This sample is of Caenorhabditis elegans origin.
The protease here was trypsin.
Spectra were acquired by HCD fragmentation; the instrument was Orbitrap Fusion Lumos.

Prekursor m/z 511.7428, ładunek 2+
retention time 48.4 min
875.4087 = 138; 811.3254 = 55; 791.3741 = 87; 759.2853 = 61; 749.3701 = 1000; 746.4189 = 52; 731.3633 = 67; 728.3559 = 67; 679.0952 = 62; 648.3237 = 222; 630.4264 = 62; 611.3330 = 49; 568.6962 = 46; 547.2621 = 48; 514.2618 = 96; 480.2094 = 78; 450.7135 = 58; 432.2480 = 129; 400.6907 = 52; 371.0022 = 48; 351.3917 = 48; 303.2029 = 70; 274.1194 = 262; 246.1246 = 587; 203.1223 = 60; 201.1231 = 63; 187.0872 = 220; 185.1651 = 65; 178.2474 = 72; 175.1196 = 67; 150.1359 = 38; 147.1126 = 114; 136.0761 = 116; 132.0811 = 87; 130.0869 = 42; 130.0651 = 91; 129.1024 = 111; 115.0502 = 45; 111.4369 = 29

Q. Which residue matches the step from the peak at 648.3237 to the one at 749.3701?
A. The gap is 101.0464, which matches threonine (T), residue mass 101.0477.

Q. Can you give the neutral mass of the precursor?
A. From (m/z − 1.00728) × 2 we get 1021.471 Da.

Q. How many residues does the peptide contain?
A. A total of 9 residues.

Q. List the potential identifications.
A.
- SWTTDEGVK: very high

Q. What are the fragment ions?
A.
y7: 749.3701
a2: 246.1246
b2: 274.1194
y6: 648.3237
y4: 432.2480
y1: 147.1126
y1-H2O: 129.1024
y3: 303.2029
y7-H2O: 731.3633
b7-H2O: 759.2853
y1-NH3: 130.0869

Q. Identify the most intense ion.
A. What appears at m/z 749.3701 is y7, namely the last 7 residues (TTDEGVK), charge 1+.

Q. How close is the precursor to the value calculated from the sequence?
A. The calculated m/z comes out at 511.7431, for an error of -0.6 ppm.

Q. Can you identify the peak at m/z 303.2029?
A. mz=303.2029; ion=y3; description=the last 3 residues (GVK), charge 1+